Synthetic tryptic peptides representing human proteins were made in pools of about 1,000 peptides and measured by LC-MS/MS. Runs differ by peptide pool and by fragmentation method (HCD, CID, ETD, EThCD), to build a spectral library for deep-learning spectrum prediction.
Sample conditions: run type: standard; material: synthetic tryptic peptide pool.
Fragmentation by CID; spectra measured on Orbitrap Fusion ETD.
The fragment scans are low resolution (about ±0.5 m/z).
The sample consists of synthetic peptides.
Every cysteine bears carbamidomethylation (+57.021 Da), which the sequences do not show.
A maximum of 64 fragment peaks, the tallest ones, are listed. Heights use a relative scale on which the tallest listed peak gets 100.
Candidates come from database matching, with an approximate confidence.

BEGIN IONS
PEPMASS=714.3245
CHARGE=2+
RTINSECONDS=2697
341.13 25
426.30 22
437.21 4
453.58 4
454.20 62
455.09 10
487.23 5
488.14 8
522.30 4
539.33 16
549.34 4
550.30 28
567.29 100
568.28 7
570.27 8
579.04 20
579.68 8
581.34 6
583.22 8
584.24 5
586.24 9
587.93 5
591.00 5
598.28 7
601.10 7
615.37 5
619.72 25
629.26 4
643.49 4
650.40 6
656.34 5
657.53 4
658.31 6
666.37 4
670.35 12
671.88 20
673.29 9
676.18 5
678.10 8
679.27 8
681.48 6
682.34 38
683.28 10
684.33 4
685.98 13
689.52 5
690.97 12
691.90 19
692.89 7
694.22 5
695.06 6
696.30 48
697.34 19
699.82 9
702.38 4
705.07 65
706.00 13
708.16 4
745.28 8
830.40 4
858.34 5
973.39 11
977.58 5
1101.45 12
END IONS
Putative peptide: [+42.0106]-FHQDLFFM[+15.9949]ER
Confidence: 0.85
Runners-up: none
Calculated monoisotopic mass: 1426.6340 Da
Mass error: +0.3 ppm
Share of listed intensity explained: 19%
Neutral mass: 1426.634 Da
Residues whose order the peaks leave open: M8-R10
Peak assignments: b3-H2O = 437.21; b4 = 570.27; y4 = 598.28; y9++ = 619.72; b5-NH3 = 666.37; parent-H2O++ = 705.07; y5 = 745.28; b6 = 830.40; y6 = 858.34; y7 = 973.39; b7 = 977.58; y8 = 1101.45